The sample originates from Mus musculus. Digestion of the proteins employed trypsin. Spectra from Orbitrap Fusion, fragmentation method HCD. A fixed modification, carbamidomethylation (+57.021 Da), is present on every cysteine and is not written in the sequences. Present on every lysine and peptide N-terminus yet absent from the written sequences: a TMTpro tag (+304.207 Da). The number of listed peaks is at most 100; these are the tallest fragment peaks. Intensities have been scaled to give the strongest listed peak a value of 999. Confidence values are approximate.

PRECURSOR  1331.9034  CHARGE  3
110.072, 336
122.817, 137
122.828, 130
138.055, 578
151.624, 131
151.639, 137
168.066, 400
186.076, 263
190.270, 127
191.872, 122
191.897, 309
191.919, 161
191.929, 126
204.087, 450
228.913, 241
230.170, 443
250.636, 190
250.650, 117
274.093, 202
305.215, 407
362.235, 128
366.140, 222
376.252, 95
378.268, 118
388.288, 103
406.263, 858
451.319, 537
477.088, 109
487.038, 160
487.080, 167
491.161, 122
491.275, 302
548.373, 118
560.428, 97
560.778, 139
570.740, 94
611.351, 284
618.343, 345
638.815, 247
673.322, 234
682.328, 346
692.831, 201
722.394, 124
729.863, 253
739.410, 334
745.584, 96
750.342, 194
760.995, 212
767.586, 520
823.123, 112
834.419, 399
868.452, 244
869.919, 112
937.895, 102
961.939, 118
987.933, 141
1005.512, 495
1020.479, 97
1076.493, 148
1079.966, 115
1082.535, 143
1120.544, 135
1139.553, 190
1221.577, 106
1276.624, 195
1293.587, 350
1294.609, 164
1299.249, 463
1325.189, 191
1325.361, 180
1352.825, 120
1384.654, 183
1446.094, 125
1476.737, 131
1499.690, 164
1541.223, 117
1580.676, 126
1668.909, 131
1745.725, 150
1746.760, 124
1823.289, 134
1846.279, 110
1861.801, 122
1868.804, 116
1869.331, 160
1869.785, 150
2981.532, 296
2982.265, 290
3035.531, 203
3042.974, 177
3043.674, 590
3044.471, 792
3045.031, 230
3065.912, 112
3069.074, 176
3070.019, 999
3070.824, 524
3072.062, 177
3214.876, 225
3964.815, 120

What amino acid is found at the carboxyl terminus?
Lysine (K).

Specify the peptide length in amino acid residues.
It contains 28 residues.

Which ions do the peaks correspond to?
- 451.319: y1 +K
- 611.351: y2 +C
- 739.410: y3 +Q
- 868.452: y4 +E
- 1005.512: y5 +H
- 1120.544: y6 +D
- 560.778: y6++
- 1221.577: y7 +T
- 1384.654: y8 +Y
- 692.831: y8++
- 1499.690: y9 +D
- 750.342: y9++
- 1745.725: y11 +MD
- 937.895: y12++ +E
- 1580.676: y23++
- 406.263: b1 +T
- 618.343: b3 +PD
- 834.419: b5 +TD
- 1082.535: b7 +FT
- 1139.553: b8 +G
- 1276.624: b9 +H
- 638.815: b9++
- 682.328: b10++ +S
- 1476.737: b11 +L
- 869.919: b13++ +FD
- 722.394: y3-NH3
- 673.322: b10-H2O++
- 729.863: b11-H2O++
- 961.939: b15-H3PO4++
- 1446.094: b23-H3PO4++
- 378.268: a1
- 1299.249: precursor-H3PO4+++
- 110.072: Imm-H
- 305.215: cleaved tag

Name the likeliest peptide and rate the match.
TPDTDFTGHSLFDS[+79.9663]DVEMDDYTDHEQCK (prob. 0.90) or TPDTDFTGHS[+79.9663]LFDSDVEMDDYTDHEQCK (prob. 0.10)

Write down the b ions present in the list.
b1, b3, b5, b7, b8, b9, b10, b11 and b13.

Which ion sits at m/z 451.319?
The peak at m/z 451.319 belongs to y1, i.e. the last residue (K), charge 1+.

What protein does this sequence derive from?
Failed axon connections homolog (Faxc, Q3UMF9), residues 382 to 409.